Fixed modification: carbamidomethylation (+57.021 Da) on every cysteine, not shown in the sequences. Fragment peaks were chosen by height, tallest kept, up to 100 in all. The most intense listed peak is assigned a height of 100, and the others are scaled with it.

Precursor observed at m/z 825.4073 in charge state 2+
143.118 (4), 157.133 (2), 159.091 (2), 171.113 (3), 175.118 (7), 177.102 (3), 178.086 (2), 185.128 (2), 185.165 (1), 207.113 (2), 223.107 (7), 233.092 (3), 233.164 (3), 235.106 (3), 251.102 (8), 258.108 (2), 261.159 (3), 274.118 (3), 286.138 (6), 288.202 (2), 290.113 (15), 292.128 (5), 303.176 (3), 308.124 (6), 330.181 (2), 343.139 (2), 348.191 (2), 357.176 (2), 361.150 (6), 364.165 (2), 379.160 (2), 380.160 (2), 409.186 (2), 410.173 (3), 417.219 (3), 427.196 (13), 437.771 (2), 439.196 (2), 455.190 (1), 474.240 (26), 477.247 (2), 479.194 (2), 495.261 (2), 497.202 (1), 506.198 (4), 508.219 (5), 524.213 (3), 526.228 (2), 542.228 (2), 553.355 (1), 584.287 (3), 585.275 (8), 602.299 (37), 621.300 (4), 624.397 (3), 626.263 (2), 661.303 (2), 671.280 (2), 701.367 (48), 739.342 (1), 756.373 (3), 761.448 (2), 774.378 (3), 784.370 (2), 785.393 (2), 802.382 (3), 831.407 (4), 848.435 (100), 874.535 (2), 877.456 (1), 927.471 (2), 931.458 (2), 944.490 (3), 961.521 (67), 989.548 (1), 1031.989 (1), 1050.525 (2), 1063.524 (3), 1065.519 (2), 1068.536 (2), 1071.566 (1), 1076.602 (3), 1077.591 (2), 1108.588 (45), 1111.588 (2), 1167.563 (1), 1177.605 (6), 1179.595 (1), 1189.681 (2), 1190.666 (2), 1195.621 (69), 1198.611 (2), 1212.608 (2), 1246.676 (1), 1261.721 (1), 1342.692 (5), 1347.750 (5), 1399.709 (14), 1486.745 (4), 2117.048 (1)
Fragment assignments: 175.118: y1+, 303.176: y2+, 417.219: y3+, 474.240: y4+, 602.299: y5+, 701.367: y6+, 848.435: y7+, 961.521: y8+, 1108.588: y9+, 1195.621: y10+, 1342.692: y11+, 1399.709: y12+, 1486.745: y13+, 251.102: b2+, 308.124: b3+, 455.190: b4+, 542.228: b5+, 802.382: b7+, 585.275: y5-NH3+, 831.407: y7-NH3+, 944.490: y8-NH3+, 1177.605: y10-H2O+, 233.092: b2-H2O+, 290.113: b3-H2O+, 524.213: b5-H2O+, 671.280: b6-H2O+, 784.370: b7-H2O+, 223.107: a2+, 427.196: a4+, 774.378: a7+, 207.113: internal FS-CO, 233.164: internal FL-CO, 235.106: internal FS, 261.159: internal FL, 274.118: internal SGF-H2O, 292.128: internal SGF, 330.181: internal SFL-H2O, 348.191: internal SFL, 379.160: internal SGFS, 439.196: internal GFSF, 495.261: internal FSFL
Hits: {"YSGFSFLFVQGNQR": "99%"}
Theoretical neutral mass: 1648.7998 Da
Intensity explained: 81%
Bond coverage: 13 of 13
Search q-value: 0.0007
Protein match: Collagen alpha-3(IV) chain (COL4A3, Q01955)
Residues: 1468-1481
Taxon: Homo sapiens
Neutral mass: 1648.800 Da
Cleavage: one end was not made by the enzyme

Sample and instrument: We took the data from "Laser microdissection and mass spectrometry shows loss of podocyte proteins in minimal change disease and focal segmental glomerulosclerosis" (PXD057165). Source organism: Homo sapiens. Recorded for this sample: material: kidney glomeruli (laser-microdissected, FFPE biopsy); clinical group: membranous nephropathy. Protein cleavage by trypsin. Spectra from Q Exactive.